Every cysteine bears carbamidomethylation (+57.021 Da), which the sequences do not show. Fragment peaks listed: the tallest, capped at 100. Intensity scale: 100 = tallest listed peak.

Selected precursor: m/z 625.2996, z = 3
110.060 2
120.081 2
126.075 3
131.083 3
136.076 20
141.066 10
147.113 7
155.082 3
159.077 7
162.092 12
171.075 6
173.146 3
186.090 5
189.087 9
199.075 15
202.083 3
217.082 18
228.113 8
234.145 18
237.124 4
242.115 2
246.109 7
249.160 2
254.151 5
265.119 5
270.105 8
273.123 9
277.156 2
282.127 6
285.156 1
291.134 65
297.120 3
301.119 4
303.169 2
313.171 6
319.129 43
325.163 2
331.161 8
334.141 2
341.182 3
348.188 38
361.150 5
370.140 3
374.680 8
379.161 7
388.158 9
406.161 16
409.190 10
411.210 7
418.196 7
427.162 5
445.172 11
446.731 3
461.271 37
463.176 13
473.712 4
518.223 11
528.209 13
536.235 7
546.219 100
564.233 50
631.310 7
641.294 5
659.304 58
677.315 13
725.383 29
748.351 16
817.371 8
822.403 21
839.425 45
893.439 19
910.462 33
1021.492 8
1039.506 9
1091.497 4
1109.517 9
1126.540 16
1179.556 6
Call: [+26.0157]-EYSGTIASEANTYLNSK
Estimated probability: 90%
Other candidates: none found
Mods: an acetaldehyde adduct on the N-terminus
Monoisotopic mass: 1872.8741 Da
Explained intensity: 80%
Cleavages seen: 13 of 16
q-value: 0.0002
Organism: Homo sapiens
Precursor neutral mass: 1872.877 Da
Order taken from the database: E1-Y2, G4-T5, T12-Y13
Peak labels: GT-CO internal at 131.083, Imm-Y at 136.076, GT-H2O internal at 141.066, y1 at 147.113, GT internal at 159.077, SE-CO internal at 189.087, NS internal at 202.083, SE internal at 217.082, y2 at 234.145, TY-CO internal at 237.124, SGT internal at 246.109, YL-CO internal at 249.160, TY internal at 265.119, YL internal at 277.156, a2 at 291.134, b2-H2O at 301.119, b2 at 319.129, y3-NH3 at 331.161, y3 at 348.188, NTY-H2O internal at 361.150, NTY internal at 379.161, b3 at 406.161, y7-H2O²⁺ at 411.210, b4-H2O at 445.172, y8-H2O²⁺ at 446.731, y4 at 461.271, a5 at 536.235, b5-H2O at 546.219, b5 at 564.233, b6-H2O at 659.304, b6 at 677.315, y6 at 725.383, b7 at 748.351, b8-H2O at 817.371, y7-NH3 at 822.403, y7 at 839.425, y8-NH3 at 893.439, y8 at 910.462, y9-H2O at 1021.492, y9 at 1039.506, y10-NH3 at 1109.517, y10 at 1126.540, y11-H2O at 1179.556

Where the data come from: Organism: Homo sapiens. Sample conditions: material: amniotic fluid. The sample was digested using trypsin. Measured on Orbitrap Exploris 480.